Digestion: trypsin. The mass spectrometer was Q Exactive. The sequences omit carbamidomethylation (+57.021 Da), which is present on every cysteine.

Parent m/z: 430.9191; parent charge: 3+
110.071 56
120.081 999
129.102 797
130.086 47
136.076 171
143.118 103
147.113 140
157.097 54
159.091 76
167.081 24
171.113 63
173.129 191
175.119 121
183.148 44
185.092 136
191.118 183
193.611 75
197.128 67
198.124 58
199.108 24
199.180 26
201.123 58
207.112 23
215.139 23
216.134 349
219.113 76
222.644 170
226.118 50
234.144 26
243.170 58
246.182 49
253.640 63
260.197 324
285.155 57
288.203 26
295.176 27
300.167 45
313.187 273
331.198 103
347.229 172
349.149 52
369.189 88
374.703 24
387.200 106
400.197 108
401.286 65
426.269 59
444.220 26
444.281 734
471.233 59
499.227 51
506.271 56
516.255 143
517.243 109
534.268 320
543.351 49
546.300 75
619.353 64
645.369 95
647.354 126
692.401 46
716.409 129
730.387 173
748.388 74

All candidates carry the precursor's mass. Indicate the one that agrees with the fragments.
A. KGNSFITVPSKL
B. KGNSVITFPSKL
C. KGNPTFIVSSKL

A - KGNSFITVPSKL. For the b and y ions, the match counts are 10 for A, 7 for B and 3 for C.

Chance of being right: 0.99
Fragment matches: 260.20 y2, 347.23 y3, 444.28 y4, 222.64 y4^2+, 543.35 y5, 331.20 y9^3+, 300.17 b3, 387.20 b4, 534.27 b5, 647.35 b6, 374.70 b7^2+, 243.17 y2-17, 426.27 y4-18, 369.19 b4-18, 516.26 b5-18, 517.24 b5-17, 730.39 b7-18, 506.27 a5, 619.35 a6, 157.10 internal-PS-28, 167.08 internal-PS-18, 173.13 internal-TV-28, 185.09 internal-PS, 197.13 internal-VP, 198.12 internal-SK-18, 201.12 internal-TV, 215.14 internal-IT, 216.13 internal-SK, 295.18 internal-PSK-18, 313.19 internal-PSK, 349.15 internal-NSF, 120.08 imm. F